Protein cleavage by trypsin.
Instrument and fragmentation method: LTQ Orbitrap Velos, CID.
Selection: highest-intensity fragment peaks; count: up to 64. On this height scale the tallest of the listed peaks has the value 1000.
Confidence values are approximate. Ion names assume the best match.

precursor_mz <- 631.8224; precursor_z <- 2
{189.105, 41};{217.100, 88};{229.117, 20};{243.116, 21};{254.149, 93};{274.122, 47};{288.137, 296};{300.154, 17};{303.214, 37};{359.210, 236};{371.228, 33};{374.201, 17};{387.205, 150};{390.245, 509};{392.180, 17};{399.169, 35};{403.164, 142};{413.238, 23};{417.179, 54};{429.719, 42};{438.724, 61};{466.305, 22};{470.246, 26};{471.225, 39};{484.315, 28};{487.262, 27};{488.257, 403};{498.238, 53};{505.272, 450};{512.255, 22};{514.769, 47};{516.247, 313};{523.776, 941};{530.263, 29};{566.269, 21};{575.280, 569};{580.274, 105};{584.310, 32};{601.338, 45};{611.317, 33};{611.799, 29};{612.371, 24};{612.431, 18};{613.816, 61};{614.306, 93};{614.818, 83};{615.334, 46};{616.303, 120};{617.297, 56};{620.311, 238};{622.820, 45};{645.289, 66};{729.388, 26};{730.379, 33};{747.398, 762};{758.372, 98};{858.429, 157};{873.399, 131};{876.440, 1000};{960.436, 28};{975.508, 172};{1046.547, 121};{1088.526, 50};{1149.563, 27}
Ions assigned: 303.214 (y2 +KR); 390.245 (y3 +S); 505.272 (y4 +D); 747.398 (y6 +LE); 374.201 (y6 2+); 876.440 (y7 +E); 438.724 (y7 2+); 975.508 (y8 +V); 488.257 (y8 2+); 1046.547 (y9 +A); 523.776 (y9 2+); 1149.563 (y10 +C); 575.280 (y10 2+); 217.100 (b2 +IC); 288.137 (b3 +A); 387.205 (b4 +V); 516.247 (b5 +E); 758.372 (b7 +LE); 873.399 (b8 +D); 960.436 (b9 +S); 1088.526 (b10 +K); 487.262 (y4-H2O); 616.303 (y5-H2O); 729.388 (y6-H2O); 858.429 (y7-H2O); 429.719 (y7-H2O 2+); 514.769 (y9-H2O 2+); 498.238 (b5-H2O); 611.317 (b6-H2O); 189.105 (a2); 359.210 (a4); 730.379 (a7); 622.820 (p-H2O 2+); 229.117 (int VE); 274.122 (int CAV); 300.154 (int AVE); 403.164 (int CAVE); 413.238 (int AVEL)
Match: ICAVELEDSKR
ID confidence: 99%
Modified residues: none
Theoretical neutral mass: 1261.6336 Da
Share of listed intensity explained: 85%
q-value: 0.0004
Residues the ladder does not order: L6-E7